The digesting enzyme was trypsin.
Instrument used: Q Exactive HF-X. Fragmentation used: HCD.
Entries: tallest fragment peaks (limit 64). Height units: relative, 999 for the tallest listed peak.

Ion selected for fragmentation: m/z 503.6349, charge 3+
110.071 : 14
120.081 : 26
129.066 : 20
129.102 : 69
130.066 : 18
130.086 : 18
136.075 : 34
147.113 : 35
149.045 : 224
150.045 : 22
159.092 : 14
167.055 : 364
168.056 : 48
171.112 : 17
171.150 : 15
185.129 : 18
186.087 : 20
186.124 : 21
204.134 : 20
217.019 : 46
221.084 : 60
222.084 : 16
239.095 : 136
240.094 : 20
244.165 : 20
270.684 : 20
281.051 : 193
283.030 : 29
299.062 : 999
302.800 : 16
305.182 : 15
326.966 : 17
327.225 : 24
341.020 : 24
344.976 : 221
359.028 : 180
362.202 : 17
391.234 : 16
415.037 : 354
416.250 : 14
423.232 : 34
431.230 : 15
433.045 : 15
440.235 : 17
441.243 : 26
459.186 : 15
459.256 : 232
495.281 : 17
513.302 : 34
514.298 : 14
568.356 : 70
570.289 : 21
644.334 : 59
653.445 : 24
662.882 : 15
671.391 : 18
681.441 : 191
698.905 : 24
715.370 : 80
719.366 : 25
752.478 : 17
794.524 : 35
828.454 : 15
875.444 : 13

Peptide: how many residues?
16 residues long.

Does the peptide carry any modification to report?
No, nothing to report.

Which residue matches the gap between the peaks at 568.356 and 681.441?
A difference of 113.085 is observed; it matches leucine or isoleucine (L/I), residue mass 113.084.

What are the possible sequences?
IAGRAVLIAGQPGTGK
Estimated probability: 0.99
Other possibilities: nothing close

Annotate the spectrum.
- 129.102: y1-18
- 130.086: y1-17
- 147.113: y1
- 185.129: b2
- 186.124: y2-18
- 204.134: y2
- 305.182: y3
- 362.202: y4
- 441.243: y5-18
- 459.256: y5
- 568.356: b6
- 570.289: y6-17
- 644.334: y7
- 653.445: a7
- 662.882: y14(2+)
- 681.441: b7
- 715.370: y8
- 794.524: b8
- 828.454: y9

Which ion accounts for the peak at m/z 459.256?
The ion y5 accounts for m/z 459.256: the last 5 residues (PGTGK), charge 1+.

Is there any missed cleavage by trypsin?
Cleavage did not occur after R4; the total is 1.

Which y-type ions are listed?
y1, y2, y3, y4, y5, y7, y8, y9 and y14.